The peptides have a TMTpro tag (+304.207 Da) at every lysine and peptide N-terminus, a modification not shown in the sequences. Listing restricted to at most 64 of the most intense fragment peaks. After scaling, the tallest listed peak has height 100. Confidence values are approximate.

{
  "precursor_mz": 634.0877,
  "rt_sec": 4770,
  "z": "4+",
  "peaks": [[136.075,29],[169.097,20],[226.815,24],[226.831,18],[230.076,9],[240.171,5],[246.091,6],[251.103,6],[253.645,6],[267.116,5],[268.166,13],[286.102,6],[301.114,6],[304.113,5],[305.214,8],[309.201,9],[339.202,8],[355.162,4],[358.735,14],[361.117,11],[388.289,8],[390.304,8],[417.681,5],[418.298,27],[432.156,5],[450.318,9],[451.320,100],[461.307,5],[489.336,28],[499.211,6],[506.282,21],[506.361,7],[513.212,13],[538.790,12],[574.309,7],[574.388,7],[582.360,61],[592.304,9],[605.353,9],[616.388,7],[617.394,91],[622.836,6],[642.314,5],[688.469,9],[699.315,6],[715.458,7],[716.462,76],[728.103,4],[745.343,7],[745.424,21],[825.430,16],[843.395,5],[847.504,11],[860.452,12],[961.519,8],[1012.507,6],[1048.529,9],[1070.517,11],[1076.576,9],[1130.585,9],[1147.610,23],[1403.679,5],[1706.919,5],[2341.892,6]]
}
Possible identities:
* IAQVMNDAPAVASTDYMK - very high, 99%
Chemical formula: C98[13C]14H183N23[15N]4O34S2
Theoretical neutral mass: 2532.3213 Da
Mass error: +0.1 ppm
Bond coverage: 12 of 17
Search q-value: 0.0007
Precursor neutral mass: 2532.322 Da
Peptide ends: one end was not made by the enzyme
Stretches of unproven order: N6-D7, P9-A12, S13-T14
Assignments: y1 (451.32); b3 (617.39); b4 (716.46); y2 (582.36); imm Y (136.08); b2 (489.34); b1 (418.30); b8 (1147.61); y3 (745.42); internal AP (169.10); internal PAV (268.17); y4 (860.45); internal MND (361.12); b5 (847.50); y6 (1048.53); b7 (1076.58); b8-NH3 (1130.59); internal ND (230.08); a4 (688.47); tag ion (305.21); a1 (390.30); internal APAV (339.20); internal STD-H2O (286.10); internal MN (246.09); internal NDA (301.11); internal MNDA (432.16); internal STD (304.11); internal DAPA (355.16)

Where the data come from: Digestion: trypsin. Instrument used: Orbitrap Fusion Lumos.